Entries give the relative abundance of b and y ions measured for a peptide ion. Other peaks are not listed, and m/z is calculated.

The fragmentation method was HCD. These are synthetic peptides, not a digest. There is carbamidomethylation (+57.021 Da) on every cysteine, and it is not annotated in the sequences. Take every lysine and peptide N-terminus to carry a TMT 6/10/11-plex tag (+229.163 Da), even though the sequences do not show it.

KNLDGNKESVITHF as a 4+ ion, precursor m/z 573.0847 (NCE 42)
'558.664': 100 (b9^3+),
'465.295': 47 (b4^2+),
'529.654': 46 (b8^3+),
'591.687': 36 (b10^3+),
'303.145': 30 (y2),
'486.640': 14 (b7^3+),
'629.382': 14 (b11^3+),
'166.086': 11 (y1),
'351.239': 11 (b2^2+),
'837.493': 11 (b9^2+),
'793.977': 9 (b8^2+),
'294.218': 8 (b1^2+),
'407.781': 8 (b3^2+),
'493.805': 8 (b5^2+),
'550.827': 7 (b6^2+),
'929.582': 7 (b4),
'587.428': 6 (b1),
'404.193': 5 (y3),
'887.027': 4 (b10^2+),
'729.456': 3 (b7^2+),
'663.065': 2 (b12^3+),
'1100.646': 2 (b6)

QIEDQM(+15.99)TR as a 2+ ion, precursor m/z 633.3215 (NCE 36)
'715.382': 100 (b4),
'358.229': 36 (b1),
'600.355': 25 (b3),
'843.441': 24 (b5),
'175.119': 23 (y1),
'551.261': 22 (y4),
'471.313': 15 (b2),
'276.167': 10 (y2),
'908.414': 6 (y7),
'666.288': 5 (y5),
'795.330': 5 (y6),
'990.476': 4 (b6)

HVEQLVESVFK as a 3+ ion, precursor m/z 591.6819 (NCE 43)
'362.203': 100 (b4^2+),
'523.344': 68 (y2),
'723.399': 52 (b4),
'595.340': 46 (b3),
'367.229': 40 (b1),
'376.276': 38 (y1),
'466.298': 24 (b2),
'298.174': 18 (b3^2+),
'622.413': 17 (y3),
'836.483': 17 (b5),
'709.445': 15 (y4),
'418.745': 12 (b5^2+),
'838.487': 11 (y5),
'935.551': 3 (b6),
'184.118': 2 (b1^2+),
'233.652': 2 (b2^2+),
'937.556': 2 (y6),
'262.176': 1 (y2^2+),
'419.747': 1 (y5^2+),
'1064.594': 1 (b7)